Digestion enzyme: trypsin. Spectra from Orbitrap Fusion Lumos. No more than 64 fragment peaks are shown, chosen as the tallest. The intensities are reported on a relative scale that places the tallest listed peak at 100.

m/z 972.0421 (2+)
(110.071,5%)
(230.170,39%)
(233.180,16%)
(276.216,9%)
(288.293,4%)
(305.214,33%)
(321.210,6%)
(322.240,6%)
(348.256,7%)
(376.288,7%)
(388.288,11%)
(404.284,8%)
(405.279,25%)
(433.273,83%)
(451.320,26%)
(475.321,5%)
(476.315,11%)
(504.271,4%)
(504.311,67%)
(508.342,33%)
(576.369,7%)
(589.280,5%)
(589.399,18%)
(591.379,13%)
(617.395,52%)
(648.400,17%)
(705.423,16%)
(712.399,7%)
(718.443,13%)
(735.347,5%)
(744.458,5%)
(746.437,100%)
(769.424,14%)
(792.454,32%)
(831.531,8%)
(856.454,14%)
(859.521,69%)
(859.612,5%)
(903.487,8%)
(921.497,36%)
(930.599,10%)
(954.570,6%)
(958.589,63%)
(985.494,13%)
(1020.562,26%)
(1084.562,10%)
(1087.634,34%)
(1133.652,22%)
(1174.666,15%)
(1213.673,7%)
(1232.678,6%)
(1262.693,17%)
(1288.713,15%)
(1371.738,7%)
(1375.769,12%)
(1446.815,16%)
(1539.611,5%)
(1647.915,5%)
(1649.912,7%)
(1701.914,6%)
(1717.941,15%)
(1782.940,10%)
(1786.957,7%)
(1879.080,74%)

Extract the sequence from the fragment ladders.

The precursor m/z of 972.0421 at charge 2+ translates to a neutral mass of 1942.070 Da.

y series read C-terminus first; origin at water plus a proton (19.018):
y1 451.320: +432.302 = K(+304.21)
y2 508.342: +57.022 = G
y4 712.399: +204.057 = tentatively C + T, or G + M(+15.99), order unknown
y5 769.424: +57.025 = G
y6 856.454: +87.030 = S
y7 985.494: +129.040 = E
y8 1084.562: +99.068 = V
Whole peptide (MH+) minus the last y ion: 858.51 = a stretch that the mass alone does not identify

The b ladder begins at 1.007 (a proton) and is read from the N-terminus:
b1 433.273: +432.266 = Q with the terminal +304.21
b2 504.311: +71.038 = A
b3 617.395: +113.084 = L/I
b4 746.437: +129.042 = E
b5 859.521: +113.084 = L/I
b6 958.589: +99.068 = V
b7 1087.634: +129.045 = E
b8 1174.666: +87.032 = S
b? 1288.713: +114.047 = maybe N, or G + G
The gap from the last b ion to the whole peptide (MH+, less water) is 636.35, which corresponds to a stretch that the mass alone does not identify

Given the precursor mass, the b ion at 1288.713 and the y ion at 712.399 break bonds that are 57.03 apart: G
Given the precursor mass, the b ion at 1288.713 and the y ion at 508.342 break bonds that are 147.03 apart: M(+15.99)

For the matched peptide, (+304.21)-QAIELVESGGM(+15.99)GK(+304.21), the calculated mass is 1942.069 Da. Caveat: nothing in these steps tells L from I.

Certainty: 0.99
Ion assignments:
451.32  y1
508.34  y2
712.40  y4
769.42  y5
856.45  y6
985.49  y7
1084.56  y8
433.27  b1
504.31  b2
617.40  b3
746.44  b4
859.52  b5
958.59  b6
1087.63  b7
1174.67  b8
1288.71  b10
591.38  y3-CH4SO
648.40  y4-CH4SO
705.42  y5-CH4SO
792.45  y6-CH4SO
921.50  y7-CH4SO
1020.56  y8-CH4SO
1133.65  y9-CH4SO
1262.69  y10-CH4SO
1375.77  y11-CH4SO
1446.82  y12-CH4SO
1213.67  b9-H2O
1371.74  b11-CH4SO
405.28  a1
476.32  a2
589.40  a3
718.44  a4
831.53  a5
930.60  a6
305.21  whole tag